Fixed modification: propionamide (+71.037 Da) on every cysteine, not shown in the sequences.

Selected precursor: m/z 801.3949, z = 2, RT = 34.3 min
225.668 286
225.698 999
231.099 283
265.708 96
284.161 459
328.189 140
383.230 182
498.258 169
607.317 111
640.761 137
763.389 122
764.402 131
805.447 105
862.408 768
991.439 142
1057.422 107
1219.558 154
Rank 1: (+27.99)-AALVDLEPGTMDSVR (uncertain, 40%); else other (uncertain, 60%)
Neutral mass: 1600.775 Da
Peaks accounted for:
284.161: b3
328.189: LVD internal
383.230: b4
498.258: b5
862.408: y8
991.439: y9
1219.558: y11

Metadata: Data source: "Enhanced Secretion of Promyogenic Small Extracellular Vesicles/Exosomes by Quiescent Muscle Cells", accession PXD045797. This sample is of Mus musculus origin. Conditions of this sample: strain: C2C12A2 myoblast subclone; material: small extracellular vesicles (exosomes) from culture supernatant; extract: ultracentrifugation exosome pellet, SDS-PAGE in-gel trypsin digest. The digestion used trypsin. Instrument used: Orbitrap Exploris 240. Fragmentation used: HCD.